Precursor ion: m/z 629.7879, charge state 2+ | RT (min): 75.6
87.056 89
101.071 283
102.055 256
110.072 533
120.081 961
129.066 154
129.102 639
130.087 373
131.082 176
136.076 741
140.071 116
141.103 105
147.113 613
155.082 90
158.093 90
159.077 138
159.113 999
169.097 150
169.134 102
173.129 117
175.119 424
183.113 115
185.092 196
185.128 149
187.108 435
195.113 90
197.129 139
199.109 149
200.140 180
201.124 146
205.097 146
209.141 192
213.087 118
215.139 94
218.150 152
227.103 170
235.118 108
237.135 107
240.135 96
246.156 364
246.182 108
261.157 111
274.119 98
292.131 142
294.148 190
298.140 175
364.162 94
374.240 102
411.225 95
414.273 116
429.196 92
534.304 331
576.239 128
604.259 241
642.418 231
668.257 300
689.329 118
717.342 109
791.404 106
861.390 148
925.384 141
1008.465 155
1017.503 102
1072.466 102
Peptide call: SVFGSLGSDDM[+15.9949]K
Assignment confidence: fair
Measured neutral mass: 1257.561 Da
Peak labels: 147.113 is y1 +K | 294.148 is y2 +M[+15.9949] | 668.257 is y6 | 1072.466 is y10 | 187.108 is b2 +SV | 129.102 is y1-H2O | 130.087 is y1-NH3 | 604.259 is y6-CH4SO | 717.342 is y7-CH4SO | 861.390 is y9-CH4SO | 1008.465 is y10-CH4SO | 169.097 is b2-H2O | 159.113 is a2 | 274.119 is internal-FGS-H2O | 292.131 is internal-FGS | 120.081 is immonium F

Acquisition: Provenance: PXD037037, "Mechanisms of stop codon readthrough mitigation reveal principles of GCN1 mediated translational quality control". Species listed for the study: Caenorhabditis elegans and Homo sapiens. The proteins were cleaved with trypsin. Instrument: Q Exactive HF (fragmentation by HCD).